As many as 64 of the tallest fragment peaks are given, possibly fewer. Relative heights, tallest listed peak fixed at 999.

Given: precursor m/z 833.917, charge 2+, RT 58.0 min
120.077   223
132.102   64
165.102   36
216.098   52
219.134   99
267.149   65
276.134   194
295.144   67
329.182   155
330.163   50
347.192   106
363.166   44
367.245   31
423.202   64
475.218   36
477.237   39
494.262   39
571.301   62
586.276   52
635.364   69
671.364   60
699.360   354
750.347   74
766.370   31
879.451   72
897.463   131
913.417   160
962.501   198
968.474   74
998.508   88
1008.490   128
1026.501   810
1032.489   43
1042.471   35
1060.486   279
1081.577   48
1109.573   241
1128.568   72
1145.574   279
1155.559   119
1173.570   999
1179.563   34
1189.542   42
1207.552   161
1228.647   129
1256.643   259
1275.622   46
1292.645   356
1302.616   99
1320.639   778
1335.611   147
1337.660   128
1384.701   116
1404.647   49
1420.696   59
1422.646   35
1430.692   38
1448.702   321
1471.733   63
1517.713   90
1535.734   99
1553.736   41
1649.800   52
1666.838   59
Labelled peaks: 132.102: y_1; 216.098: int QS; 219.134: y_2; 267.149: int FF-CO; 276.134: int FQ; 295.144: int FF; 329.182: y_3-H2O; 330.163: y_3-NH3; 347.192: y_3; 363.166: int FQS; 367.245: b_3; 423.202: int FFQ; 475.218: int PTEF; 477.237: y_4-NH3; 494.262: y_4; 571.301: b_5; 586.276: int PRGM[Oxidation]Q; 635.364: b_6-CH4SO; 671.364: a_6; 699.360: b_6; 750.347: int PTEFFQ; 879.451: b_8-H2O; 897.463: b_8; 962.501: b_9-CH4SO; 968.474: y_8; 998.508: a_9; 1008.490: b_9-H2O; 1026.501: b_9; 1109.573: b_10-CH4SO; 1145.574: a_10; 1155.559: b_10-H2O; 1173.570: b_10; 1179.563: y_10-CH4SO; 1256.643: b_11-CH4SO; 1292.645: a_11; 1320.639: b_11; 1384.701: b_12-CH4SO; 1420.696: a_12; 1430.692: b_12-H2O; 1448.702: b_12; 1471.733: b_13-CH4SO; 1517.713: b_13-H2O; 1535.734: b_13; 1553.736: y_13
Peptide: LPRGM[Oxidation]QPTEFFQSL
Confidence in the match: 99%
Runners-up: nothing close
Modified residues: oxidation on M5
Formula: C75H115N19O22S
Share of listed intensity explained: 79%
Bond coverage: 10 of 13
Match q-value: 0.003
From protein: Proteasome subunit beta type-8 (PSMB8, P28062)
Residues: 44-57
Species: Homo sapiens

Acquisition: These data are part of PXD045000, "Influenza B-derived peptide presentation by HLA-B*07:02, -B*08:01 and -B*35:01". Species: Homo sapiens. Recorded for this sample: strain: C1R.B*07:02; material: B-lymphoblastoid cells; genotype: transfected with HLA-B*07:02; treatment: uninfected; extract: HLA class I peptides immunopurified with W6/32 antibody; fraction: pool 8. Protease treatment was omitted before the peptides were measured. Spectra were acquired on Q Exactive.